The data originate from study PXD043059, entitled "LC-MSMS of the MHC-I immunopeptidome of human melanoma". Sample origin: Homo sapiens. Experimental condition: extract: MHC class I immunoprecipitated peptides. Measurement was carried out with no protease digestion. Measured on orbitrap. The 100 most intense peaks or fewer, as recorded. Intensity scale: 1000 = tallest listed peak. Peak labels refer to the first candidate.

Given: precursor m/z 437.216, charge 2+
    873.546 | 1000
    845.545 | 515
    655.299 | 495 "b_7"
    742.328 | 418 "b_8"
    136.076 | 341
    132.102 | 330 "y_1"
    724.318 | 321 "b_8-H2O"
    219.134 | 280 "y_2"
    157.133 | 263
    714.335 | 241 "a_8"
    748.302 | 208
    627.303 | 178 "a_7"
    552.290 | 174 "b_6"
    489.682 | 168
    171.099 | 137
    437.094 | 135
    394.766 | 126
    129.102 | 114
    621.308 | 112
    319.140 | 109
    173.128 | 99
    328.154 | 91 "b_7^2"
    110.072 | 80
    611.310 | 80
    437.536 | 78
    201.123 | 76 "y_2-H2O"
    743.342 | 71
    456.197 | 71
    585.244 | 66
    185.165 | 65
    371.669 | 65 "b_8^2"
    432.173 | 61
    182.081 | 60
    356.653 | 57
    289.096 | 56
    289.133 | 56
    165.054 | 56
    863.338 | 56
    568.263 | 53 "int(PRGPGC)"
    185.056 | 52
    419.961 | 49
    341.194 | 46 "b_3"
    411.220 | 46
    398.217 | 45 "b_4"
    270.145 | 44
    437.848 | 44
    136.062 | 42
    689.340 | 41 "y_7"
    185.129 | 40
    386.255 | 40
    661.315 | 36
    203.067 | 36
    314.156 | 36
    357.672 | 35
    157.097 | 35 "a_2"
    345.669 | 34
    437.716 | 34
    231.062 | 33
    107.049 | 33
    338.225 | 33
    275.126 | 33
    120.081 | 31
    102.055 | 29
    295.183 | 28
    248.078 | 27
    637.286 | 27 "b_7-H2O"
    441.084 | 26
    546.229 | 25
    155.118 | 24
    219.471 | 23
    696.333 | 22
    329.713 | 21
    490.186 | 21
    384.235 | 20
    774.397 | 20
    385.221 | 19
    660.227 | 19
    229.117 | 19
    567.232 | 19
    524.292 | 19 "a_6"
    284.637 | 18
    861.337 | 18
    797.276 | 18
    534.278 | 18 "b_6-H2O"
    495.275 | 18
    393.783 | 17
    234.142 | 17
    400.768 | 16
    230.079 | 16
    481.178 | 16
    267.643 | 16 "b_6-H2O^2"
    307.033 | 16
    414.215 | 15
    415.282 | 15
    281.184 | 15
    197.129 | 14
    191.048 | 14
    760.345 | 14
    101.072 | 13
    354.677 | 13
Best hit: SPRGPGCSL
Estimated confidence: 0.99
Alternative assignments: none in contention
Modifications: none | Molecular formula: C35H60N12O12S | Bonds covered: 6 of 8 | Organism: Homo sapiens | Precursor neutral mass: 872.417 Da